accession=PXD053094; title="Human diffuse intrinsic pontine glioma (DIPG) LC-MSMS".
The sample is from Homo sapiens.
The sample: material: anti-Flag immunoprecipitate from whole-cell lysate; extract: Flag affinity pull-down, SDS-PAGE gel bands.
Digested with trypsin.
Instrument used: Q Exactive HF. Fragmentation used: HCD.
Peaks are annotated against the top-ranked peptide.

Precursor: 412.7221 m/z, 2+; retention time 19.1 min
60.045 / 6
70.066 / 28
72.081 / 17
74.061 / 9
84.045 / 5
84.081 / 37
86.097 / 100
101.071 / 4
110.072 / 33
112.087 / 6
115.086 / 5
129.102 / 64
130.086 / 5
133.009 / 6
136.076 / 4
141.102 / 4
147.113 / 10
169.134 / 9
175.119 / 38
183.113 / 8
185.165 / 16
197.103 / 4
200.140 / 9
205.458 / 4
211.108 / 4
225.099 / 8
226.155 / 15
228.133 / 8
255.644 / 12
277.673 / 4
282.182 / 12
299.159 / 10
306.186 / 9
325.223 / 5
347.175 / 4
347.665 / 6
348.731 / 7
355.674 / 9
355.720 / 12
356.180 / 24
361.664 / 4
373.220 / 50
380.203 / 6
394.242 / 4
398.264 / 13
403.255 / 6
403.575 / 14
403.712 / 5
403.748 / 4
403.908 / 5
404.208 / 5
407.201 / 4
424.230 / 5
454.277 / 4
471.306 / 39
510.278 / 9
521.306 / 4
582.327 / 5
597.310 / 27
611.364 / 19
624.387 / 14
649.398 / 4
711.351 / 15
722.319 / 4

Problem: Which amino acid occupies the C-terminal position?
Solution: Arginine (R).

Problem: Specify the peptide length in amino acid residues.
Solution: 7 residues.

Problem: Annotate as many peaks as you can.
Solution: 175.119 y1 +R, 373.220 y3 +PT, 510.278 y4 +H, 255.644 y4(2+), 597.310 y5 +S, 299.159 y5(2+), 711.351 y6 +N, 356.180 y6(2+), 228.133 b2 +IN, 347.175 y6-H2O(2+), 347.665 y6-NH3(2+), 211.108 b2-NH3, 200.140 a2, 403.712 parent-H2O(2+), 404.208 parent-NH3(2+), 197.103 internal SH-CO, 225.099 internal SH, 60.045 Imm-S, 70.066 Imm-P, 74.061 Imm-T, 86.097 Imm-L/I, 110.072 Imm-H, 112.087 Imm-R-NH3

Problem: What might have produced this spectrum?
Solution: INSHPTR - 0.99

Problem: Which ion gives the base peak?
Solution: Peak at m/z 86.097, assigned Imm-L/I: the immonium ion of leucine or isoleucine.

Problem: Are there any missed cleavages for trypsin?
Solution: No missed sites.

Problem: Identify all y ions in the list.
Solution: y1, y3, y4, y5 and y6.